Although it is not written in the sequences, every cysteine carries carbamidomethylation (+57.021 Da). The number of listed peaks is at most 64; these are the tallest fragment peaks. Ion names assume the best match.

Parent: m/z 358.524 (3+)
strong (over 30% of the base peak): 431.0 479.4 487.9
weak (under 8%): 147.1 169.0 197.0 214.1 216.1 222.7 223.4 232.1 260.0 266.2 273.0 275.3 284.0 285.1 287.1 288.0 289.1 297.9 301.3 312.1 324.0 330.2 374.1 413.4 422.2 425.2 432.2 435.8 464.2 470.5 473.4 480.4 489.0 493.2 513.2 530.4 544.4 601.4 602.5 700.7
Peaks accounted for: 197.0 (b2-NH3) | 214.1 (b2) | 273.0 (y4^2+) | 284.0 (y2) | 301.3 (y5^2+) | 431.0 (y7^2+) | 487.9 (y8^2+) | 530.4 (b5) | 544.4 (y4) | 601.4 (y5) | 602.5 (y5 isotope)
Putative peptide: VNCVGLFHK
Certainty: near certain
Next best: none found
PTMs: only the fixed ones
Calculated monoisotopic mass: 1072.5488 Da
Intensity explained: 64%
Bonds covered: 5 of 8
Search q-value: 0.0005
Protein: Chicken beta-microseminoprotein-like 3 (A0A8M0FGD4)
Taxon: Gallus gallus
Order not fixed by the main ion series: C3-V4, L6-F7, H8-K9

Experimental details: Material from Gallus gallus was analysed. The study asks how the proteome of the hen egg vitelline membrane changes during 28 days of egg storage at 4 °C and at 20 °C. Membranes from freshly laid eggs and from stored eggs were pooled (six pools of four eggs per condition) and analysed by label-free GeLC-MS/MS in technical triplicate. Sample conditions: strain: Lohmann Tradition laying hens; material: egg vitelline membrane; time: 28 days storage; treatment: storage at 4 °C. Proteins were cut into peptides with trypsin. The spectra were recorded on LTQ Orbitrap Velos. Fragment tolerance: 0.5 m/z.